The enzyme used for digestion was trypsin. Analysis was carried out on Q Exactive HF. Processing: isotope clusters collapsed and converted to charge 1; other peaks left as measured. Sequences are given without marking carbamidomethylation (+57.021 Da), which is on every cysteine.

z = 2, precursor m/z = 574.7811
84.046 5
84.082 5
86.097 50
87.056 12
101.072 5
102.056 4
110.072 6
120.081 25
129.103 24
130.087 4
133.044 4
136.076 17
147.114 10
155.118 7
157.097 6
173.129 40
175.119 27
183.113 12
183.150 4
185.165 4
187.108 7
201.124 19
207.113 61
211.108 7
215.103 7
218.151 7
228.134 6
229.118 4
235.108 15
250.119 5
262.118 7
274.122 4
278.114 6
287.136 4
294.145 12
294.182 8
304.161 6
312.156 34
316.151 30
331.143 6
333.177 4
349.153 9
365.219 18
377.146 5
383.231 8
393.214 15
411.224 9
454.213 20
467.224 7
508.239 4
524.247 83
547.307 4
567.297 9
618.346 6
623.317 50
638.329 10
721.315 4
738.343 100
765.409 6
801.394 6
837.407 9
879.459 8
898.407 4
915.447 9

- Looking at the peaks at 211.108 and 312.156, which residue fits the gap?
  The step is 101.048; threonine (T) has residue mass 101.048 and matches it.

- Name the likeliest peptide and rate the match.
  [-17.0265]-QVTVDVGYER (confidence 0.99)

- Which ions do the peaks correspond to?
  175.12 y_1+, 304.16 y_2+, 467.22 y_3+, 524.25 y_4+, 623.32 y_5+, 738.34 y_6+, 837.41 y_7+, 211.11 b_2+, 312.16 b_3+, 411.22 b_4+, 287.14 y_2-NH3+, 721.32 y_6-NH3+, 294.15 b_3-H2O+, 393.21 b_4-H2O+, 508.24 b_5-H2O+, 84.05 a_1+, 183.11 a_2+, 383.23 a_4+, 129.10 internal-VG-CO, 157.10 internal-VG, 173.13 internal-VT-CO, 187.11 internal-VD-CO, 201.12 internal-VT, 215.10 internal-VD, 316.15 internal-TVD, 101.07 immonium Q, 102.06 immonium E, 136.08 immonium Y

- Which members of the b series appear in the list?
  b2, b3 and b4.

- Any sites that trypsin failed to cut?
  No site was missed.